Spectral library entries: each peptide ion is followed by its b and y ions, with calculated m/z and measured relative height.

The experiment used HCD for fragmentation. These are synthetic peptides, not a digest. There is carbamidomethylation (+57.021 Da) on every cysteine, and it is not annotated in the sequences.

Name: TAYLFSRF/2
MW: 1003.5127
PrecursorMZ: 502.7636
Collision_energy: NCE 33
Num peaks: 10
166.086 1 y1
173.092 42 b2
322.187 3 y2
336.155 18 b3
409.219 30 y3
449.239 1 b4
556.288 100 y4
669.372 74 y5
832.435 85 y6
903.472 11 y7

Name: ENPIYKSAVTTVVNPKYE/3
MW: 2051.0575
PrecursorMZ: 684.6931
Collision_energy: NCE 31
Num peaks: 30
148.060 15 y1
244.093 37 b2
311.124 23 y2
325.661 2 y5++
341.146 4 b3
375.195 4 y6++
439.219 18 y3
454.230 7 b4
475.253 2 y8++
501.766 1 b9++
536.271 100 y4
602.814 3 b11++
617.293 5 b5
650.314 41 y5
718.393 2 y13++
745.388 2 b6
749.383 47 y6
799.925 5 y14++
848.451 15 y7
856.467 2 y15++
903.457 5 b8
904.993 15 y16++
949.499 13 y8
953.009 1 b17++
1002.525 5 b9
1050.547 10 y9
1103.573 2 b10
1149.615 2 y10
1204.621 2 b11
1307.684 4 y12

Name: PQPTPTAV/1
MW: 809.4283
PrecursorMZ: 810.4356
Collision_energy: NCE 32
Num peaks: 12
189.123 3 y2
226.119 68 b2
290.171 4 y3
323.171 3 b3
387.224 100 y4
424.219 28 b4
488.271 9 y5
521.272 1 b5
585.324 62 y6
622.320 2 b6
693.357 4 b7
713.383 3 y7

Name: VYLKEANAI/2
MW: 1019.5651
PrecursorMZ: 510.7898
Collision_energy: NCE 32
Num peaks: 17
132.102 96 y1
203.139 41 y2
263.139 100 b2
317.182 3 y3
376.223 12 b3
388.219 2 y4
409.724 6 b7++
445.243 2 b8++
504.318 3 b4
517.262 6 y5
633.361 13 b5
645.357 47 y6
704.398 24 b6
758.441 97 y7
818.441 40 b7
889.478 26 b8
921.504 28 y8

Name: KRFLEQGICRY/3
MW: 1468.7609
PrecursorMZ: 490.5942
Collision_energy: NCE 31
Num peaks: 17
182.081 6 y1
285.203 3 b2
337.703 8 b5++
338.182 13 y2
401.732 6 b6++
430.243 5 b7++
432.272 6 b3
498.213 100 y3
545.356 9 b4
611.297 28 y4
668.318 97 y5
671.340 8 y10++
674.398 27 b5
796.377 26 y6
802.457 8 b6
859.478 14 b7
925.420 5 y7

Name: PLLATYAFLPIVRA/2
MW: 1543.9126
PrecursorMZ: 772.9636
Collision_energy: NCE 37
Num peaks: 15
211.144 100 b2
246.156 4 y2
324.228 32 b3
345.224 3 y3
395.265 10 b4
496.313 2 b5
555.361 25 y5
668.445 11 y6
815.514 21 y7
886.551 23 y8
1049.614 21 y9
1150.662 26 y10
1221.699 22 y11
1334.783 15 y12
1447.867 3 y13